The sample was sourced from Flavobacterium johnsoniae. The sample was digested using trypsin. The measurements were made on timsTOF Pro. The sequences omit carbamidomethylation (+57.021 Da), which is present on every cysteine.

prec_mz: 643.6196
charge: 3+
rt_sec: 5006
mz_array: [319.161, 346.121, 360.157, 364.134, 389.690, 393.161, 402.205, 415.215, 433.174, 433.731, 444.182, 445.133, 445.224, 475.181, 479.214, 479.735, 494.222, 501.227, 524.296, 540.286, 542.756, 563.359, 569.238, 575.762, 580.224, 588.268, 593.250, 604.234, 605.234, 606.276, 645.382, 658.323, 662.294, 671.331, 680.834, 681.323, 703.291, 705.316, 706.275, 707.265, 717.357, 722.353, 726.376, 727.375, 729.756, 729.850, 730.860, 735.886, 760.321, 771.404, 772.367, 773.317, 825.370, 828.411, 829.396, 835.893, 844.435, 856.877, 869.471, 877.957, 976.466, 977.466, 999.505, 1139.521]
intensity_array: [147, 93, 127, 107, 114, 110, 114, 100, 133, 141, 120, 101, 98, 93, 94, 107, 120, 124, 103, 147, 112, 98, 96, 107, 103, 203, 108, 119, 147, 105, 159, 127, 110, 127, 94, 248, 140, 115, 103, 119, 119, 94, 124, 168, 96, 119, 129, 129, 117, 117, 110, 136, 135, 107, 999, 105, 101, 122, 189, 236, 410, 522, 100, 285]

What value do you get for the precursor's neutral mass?
(m/z − 1.00728) × 3 = 1927.837 Da.

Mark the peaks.
m/z 540.286: y4
m/z 671.331: y5
m/z 772.367: y6
m/z 829.396: y7
m/z 976.466: y8
m/z 1139.521: y9
m/z 360.157: b3
m/z 604.234: b5
m/z 703.291: b6
m/z 479.735: y8-H2O++
m/z 364.134: TMM internal

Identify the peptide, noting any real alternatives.
DLMEDVSYFGTMMVYK
Chance of being right: 99%
Also possible: none in contention